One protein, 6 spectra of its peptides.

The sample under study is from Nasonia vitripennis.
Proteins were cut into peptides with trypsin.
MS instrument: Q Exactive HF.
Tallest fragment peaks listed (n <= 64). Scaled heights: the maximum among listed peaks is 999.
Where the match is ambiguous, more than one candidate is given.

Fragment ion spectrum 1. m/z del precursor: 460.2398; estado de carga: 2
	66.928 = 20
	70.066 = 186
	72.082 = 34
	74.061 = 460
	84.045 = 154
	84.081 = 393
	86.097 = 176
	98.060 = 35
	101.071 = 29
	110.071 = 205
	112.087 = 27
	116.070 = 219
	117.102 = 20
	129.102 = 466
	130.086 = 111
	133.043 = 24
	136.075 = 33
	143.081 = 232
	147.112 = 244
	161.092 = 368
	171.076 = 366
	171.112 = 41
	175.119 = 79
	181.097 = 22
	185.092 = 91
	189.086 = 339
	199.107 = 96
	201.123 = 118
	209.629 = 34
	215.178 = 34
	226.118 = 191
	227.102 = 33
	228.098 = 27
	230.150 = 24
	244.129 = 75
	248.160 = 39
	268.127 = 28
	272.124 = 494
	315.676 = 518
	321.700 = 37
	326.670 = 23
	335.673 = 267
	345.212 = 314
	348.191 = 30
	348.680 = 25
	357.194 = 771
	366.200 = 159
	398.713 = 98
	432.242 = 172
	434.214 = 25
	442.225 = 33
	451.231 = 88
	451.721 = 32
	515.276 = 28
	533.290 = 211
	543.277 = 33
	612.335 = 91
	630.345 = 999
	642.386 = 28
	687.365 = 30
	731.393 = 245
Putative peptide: STTPTSPTK, secure, 99%
Peak assignments: 70.066 is imm. P, 74.061 is imm. T, 84.081 is imm. K-NH3, 129.102 is y1-H2O, 130.086 is y1-NH3, 147.112 is y1, 161.092 is a2, 171.076 is b2-H2O, 171.112 is internal TP-CO, 181.097 is internal TP-H2O, 185.092 is internal SP, 189.086 is b2, 199.107 is internal TP, 230.150 is y2-H2O, 248.160 is y2, 272.124 is b3-H2O, 315.676 is y6++, 345.212 is y3, 357.194 is y7-H2O++, 366.200 is y7++, 432.242 is y4, 451.231 is parent-H2O++, 451.721 is parent-NH3++, 515.276 is y5-H2O, 533.290 is y5, 612.335 is y6-H2O, 630.345 is y6, 731.393 is y7

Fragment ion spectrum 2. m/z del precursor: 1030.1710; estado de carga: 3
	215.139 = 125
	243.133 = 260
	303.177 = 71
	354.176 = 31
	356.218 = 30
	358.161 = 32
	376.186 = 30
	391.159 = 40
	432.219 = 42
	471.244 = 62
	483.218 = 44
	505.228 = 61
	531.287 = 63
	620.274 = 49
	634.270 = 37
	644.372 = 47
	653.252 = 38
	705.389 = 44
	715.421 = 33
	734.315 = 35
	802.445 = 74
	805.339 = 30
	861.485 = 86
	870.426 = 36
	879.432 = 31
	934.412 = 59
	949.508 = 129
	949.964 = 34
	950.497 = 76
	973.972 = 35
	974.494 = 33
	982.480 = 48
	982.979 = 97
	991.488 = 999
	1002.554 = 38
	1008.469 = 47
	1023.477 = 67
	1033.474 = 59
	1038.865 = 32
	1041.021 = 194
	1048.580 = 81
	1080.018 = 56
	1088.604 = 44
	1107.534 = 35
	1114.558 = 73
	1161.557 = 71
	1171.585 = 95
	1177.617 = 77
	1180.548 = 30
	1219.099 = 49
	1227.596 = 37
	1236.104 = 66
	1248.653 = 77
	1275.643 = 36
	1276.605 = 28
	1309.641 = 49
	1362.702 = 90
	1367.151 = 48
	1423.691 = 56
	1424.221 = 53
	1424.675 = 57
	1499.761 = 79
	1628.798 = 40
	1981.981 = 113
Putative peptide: IELDFENFVPQQEHNAEVFSAIVEQR, secure, 99%
Peak assignments: 215.139 is a2, 243.133 is b2, 303.177 is y2, 354.176 is internal PQQ, 356.218 is b3, 358.161 is internal ELD, 376.186 is internal LDF, 391.159 is internal FEN, 432.219 is y3, 471.244 is b4, 483.218 is internal PQQE, 505.228 is internal ELDF, 531.287 is y4, 620.274 is internal PQQEH, 644.372 is y5, 715.421 is y6, 802.445 is y7, 870.426 is y15-NH3++, 949.508 is y8, 982.480 is y17-H2O++, 982.979 is y17-NH3++, 991.488 is y17++, 1008.469 is b8, 1041.021 is y18++, 1048.580 is y9, 1107.534 is b9, 1114.558 is y19++, 1171.585 is y20++, 1177.617 is y10, 1227.596 is y21-NH3++, 1236.104 is y21++, 1248.653 is y11, 1309.641 is y22++, 1362.702 is y12, 1367.151 is y23++, 1423.691 is y24++, 1499.761 is y13, 1628.798 is y14, 1981.981 is y17

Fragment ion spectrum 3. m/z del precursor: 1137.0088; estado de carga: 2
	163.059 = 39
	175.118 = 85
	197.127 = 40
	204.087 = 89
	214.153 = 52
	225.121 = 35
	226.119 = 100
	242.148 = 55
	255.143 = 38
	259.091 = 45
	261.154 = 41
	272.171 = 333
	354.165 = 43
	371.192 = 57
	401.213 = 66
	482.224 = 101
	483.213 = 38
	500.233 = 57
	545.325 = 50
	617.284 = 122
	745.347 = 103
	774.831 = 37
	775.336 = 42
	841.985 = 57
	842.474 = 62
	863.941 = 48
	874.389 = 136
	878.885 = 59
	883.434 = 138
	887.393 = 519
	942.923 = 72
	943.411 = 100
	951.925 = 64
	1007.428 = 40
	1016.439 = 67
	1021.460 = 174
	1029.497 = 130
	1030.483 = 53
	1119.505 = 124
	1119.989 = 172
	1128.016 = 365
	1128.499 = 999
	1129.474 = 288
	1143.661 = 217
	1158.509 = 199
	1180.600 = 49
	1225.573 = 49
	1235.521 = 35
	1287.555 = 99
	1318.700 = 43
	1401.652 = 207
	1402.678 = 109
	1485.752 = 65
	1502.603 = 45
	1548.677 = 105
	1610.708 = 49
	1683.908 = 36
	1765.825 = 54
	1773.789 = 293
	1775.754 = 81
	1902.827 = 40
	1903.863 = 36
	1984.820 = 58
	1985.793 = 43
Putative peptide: QLEEPQFNEHFEQSEEPR, secure, 99%
Peak assignments: 175.118 is y1, 214.153 is a2, 225.121 is b2-NH3, 226.119 is internal PQ, 242.148 is b2, 255.143 is y2-NH3, 259.091 is internal EE, 272.171 is y2, 354.165 is b3-NH3, 371.192 is b3, 401.213 is y3, 482.224 is b4-H2O, 483.213 is b4-NH3, 500.233 is b4, 617.284 is y5, 745.347 is y6, 774.831 is y12++, 775.336 is y12++ M+1, 874.389 is y7, 878.885 is y14-NH3++, 887.393 is y14++, 942.923 is y15-H2O++, 943.411 is y15-NH3++, 951.925 is y15++, 1007.428 is y16-H2O++, 1016.439 is y16++, 1021.460 is y8, 1128.016 is parent-H2O++, 1128.499 is parent-NH3++, 1158.509 is y9, 1235.521 is b10-NH3, 1287.555 is y10, 1548.677 is y12, 1773.789 is y14, 1902.827 is y15, 1984.820 is b16-NH3

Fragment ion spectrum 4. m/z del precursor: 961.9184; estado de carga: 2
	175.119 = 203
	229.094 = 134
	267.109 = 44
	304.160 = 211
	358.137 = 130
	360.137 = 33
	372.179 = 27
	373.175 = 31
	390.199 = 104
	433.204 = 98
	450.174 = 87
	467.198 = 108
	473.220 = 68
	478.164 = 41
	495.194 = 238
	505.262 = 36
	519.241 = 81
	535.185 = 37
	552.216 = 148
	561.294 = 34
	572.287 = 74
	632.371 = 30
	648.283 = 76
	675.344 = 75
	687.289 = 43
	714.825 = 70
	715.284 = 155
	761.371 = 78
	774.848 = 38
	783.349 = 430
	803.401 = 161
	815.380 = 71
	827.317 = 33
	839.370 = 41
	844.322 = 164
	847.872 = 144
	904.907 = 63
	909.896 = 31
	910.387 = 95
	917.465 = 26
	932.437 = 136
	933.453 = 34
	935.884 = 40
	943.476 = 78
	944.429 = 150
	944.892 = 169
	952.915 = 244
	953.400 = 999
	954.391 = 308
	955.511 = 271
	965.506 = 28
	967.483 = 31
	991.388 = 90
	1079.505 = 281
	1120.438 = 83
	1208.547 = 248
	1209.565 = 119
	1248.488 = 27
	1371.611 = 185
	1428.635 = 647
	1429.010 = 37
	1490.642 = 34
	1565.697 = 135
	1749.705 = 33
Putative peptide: NNEHGYEFEQNKEER, secure, 99%
Peak assignments: 175.119 is y1, 229.094 is b2, 267.109 is internal EH, 304.160 is y2, 358.137 is b3, 433.204 is y3, 467.198 is a4, 478.164 is b4-NH3, 495.194 is b4, 535.185 is b5-NH3, 552.216 is b5, 561.294 is y4, 675.344 is y5, 714.825 is y11++, 715.284 is b6, 774.848 is y12-NH3++, 783.349 is y12++, 803.401 is y6, 839.370 is y13-NH3++, 844.322 is b7, 847.872 is y13++, 904.907 is y14++, 932.437 is y7, 952.915 is parent-H2O++, 953.400 is parent-NH3++, 991.388 is b8, 1079.505 is y8, 1120.438 is b9, 1208.547 is y9, 1248.488 is b10, 1371.611 is y10, 1428.635 is y11, 1490.642 is b12, 1565.697 is y12

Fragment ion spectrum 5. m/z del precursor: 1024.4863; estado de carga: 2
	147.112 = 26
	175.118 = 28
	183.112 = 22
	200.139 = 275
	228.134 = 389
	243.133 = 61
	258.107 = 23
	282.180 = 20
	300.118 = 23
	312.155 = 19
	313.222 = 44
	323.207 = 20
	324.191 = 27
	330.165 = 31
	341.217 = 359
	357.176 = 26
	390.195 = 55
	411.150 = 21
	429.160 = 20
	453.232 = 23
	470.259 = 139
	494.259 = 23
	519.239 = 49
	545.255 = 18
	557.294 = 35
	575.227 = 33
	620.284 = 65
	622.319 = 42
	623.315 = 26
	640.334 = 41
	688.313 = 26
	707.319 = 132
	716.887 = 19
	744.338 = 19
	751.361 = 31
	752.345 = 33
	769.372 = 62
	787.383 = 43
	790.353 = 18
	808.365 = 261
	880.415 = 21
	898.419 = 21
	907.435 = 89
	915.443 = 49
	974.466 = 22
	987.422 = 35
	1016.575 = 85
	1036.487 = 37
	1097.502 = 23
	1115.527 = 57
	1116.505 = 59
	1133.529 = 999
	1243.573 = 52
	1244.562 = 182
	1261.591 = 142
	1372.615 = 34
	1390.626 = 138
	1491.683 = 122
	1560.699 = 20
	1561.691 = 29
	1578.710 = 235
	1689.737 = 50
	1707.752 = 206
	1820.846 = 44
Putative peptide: NLIESTEQPEVTSTENEK, secure, 99%
Peak assignments: 147.112 is y1, 200.139 is a2, 228.134 is b2, 243.133 is internal IE, 258.107 is internal EQ, 312.155 is internal IES-H2O, 313.222 is a3, 323.207 is b3-H2O, 324.191 is b3-NH3, 330.165 is internal IES, 341.217 is b3, 390.195 is y3, 453.232 is b4-NH3, 470.259 is b4, 519.239 is y4, 557.294 is b5, 620.284 is y5, 640.334 is b6-H2O, 707.319 is y6, 769.372 is b7-H2O, 787.383 is b7, 790.353 is y7-H2O, 808.365 is y7, 898.419 is b8-NH3, 907.435 is y8, 915.443 is b8, 1115.527 is y10-H2O, 1116.505 is y10-NH3, 1133.529 is y10, 1243.573 is y11-H2O, 1244.562 is y11-NH3, 1261.591 is y11, 1372.615 is y12-H2O, 1390.626 is y12, 1491.683 is y13, 1560.699 is y14-H2O, 1561.691 is y14-NH3, 1578.710 is y14, 1689.737 is y15-H2O, 1707.752 is y15, 1820.846 is y16

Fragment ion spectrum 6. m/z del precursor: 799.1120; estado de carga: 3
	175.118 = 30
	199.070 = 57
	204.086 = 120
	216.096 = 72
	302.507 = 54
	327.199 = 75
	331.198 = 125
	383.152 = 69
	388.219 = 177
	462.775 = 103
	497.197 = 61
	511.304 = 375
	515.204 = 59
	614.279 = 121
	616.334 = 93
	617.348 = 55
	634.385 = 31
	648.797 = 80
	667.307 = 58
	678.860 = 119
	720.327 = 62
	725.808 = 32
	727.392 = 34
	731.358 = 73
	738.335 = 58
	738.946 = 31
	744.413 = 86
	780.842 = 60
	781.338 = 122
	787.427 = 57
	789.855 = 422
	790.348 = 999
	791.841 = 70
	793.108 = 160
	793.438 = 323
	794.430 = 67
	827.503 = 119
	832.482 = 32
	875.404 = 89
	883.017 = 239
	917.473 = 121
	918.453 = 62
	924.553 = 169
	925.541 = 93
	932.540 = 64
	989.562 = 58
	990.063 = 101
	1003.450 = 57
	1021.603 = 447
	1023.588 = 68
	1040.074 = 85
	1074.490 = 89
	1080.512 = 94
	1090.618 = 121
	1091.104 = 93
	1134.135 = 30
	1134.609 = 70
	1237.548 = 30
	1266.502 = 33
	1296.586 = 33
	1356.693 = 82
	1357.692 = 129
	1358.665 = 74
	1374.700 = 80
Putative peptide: QSTTNVTTSPTKKPPPITKPGSK, secure, 98%
Peak assignments: 199.070 is b2-NH3, 216.096 is b2, 327.199 is internal PTK, 388.219 is y4, 462.775 is y9++, 511.304 is y10++, 515.204 is b5-NH3, 614.279 is b6-NH3, 678.860 is b13-H2O++, 727.392 is b14-H2O++, 793.108 is parent-H2O+++, 793.438 is parent-NH3+++, 827.503 is y8, 832.482 is y16++, 883.017 is y17++, 924.553 is y9, 932.540 is y18++, 989.562 is y19++, 990.063 is y19++ M+1, 1021.603 is y10, 1040.074 is y20++, 1090.618 is y21++, 1134.135 is y22++, 1356.693 is b13-H2O, 1357.692 is b13-NH3, 1374.700 is b13

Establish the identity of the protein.
PPM-type phosphatase domain-containing protein (A0A7M7G8C3).